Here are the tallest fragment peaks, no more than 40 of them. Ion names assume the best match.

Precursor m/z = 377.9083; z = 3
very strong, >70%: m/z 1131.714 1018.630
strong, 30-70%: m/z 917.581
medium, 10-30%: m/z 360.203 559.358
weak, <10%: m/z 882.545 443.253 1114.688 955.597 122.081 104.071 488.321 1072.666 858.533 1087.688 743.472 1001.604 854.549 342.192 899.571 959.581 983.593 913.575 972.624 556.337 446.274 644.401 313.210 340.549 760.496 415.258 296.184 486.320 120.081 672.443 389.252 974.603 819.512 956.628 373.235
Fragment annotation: imm(F) 120.081, b2-17 296.184, b2 313.210, y3 389.252, b3-17 443.253, y4 488.321, b4-17 556.337, y5 559.358, b5 644.401, y6 672.443, b6 743.472, y7 819.512, b7-17 882.545, b7 899.571, b8-17 983.593, prec 1131.714
ID: RRFLAVRTL
Confidence in the match: 99%
Modified residues: none; Molecular formula: C51H90N18O11; Explained intensity: 43%; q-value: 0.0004; Observed mass: 1130.703 Da; Order not shown by the fragments: T8-L9

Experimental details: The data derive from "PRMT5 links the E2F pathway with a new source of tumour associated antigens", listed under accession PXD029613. Species sampled: Homo sapiens. Sample details: strain: HCT116; material: colon cancer cells. Enzyme: none (no digestion step). Source instrument: Orbitrap Fusion Lumos.